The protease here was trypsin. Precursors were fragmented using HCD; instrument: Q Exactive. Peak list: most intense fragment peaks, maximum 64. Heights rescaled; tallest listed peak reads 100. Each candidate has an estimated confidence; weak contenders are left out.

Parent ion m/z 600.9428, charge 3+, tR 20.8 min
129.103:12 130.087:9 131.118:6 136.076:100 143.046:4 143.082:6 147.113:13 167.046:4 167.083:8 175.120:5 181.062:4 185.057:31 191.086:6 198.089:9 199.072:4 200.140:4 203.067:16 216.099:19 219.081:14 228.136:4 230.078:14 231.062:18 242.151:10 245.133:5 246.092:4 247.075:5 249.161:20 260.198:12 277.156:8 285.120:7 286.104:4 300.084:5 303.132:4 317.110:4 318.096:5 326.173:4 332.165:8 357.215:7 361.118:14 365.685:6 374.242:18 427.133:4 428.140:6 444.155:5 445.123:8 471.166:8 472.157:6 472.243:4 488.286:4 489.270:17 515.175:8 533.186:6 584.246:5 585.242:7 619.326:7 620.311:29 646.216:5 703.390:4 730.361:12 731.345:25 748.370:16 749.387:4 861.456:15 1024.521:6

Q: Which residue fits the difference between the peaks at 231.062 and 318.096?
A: The residue matching the gap of 87.034 is serine (S), residue mass 87.032.

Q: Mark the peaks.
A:
129.103 → y1-H2O
130.087 → y1-NH3
136.076 → Y immonium
147.113 → y1
203.067 → a2
231.062 → b2
260.198 → y2
300.084 → b3-H2O
318.096 → b3
332.165 → int(SML)
357.215 → y3-NH3
365.685 → y6-NH3(2+)
374.242 → y3
488.286 → y4
619.326 → y5
730.361 → y6-NH3

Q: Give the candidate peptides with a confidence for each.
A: DDSESMLYLQMNNLK - high

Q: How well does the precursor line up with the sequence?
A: -0.2 ppm, based on a calculated m/z of 600.9429.

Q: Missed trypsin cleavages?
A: There are none.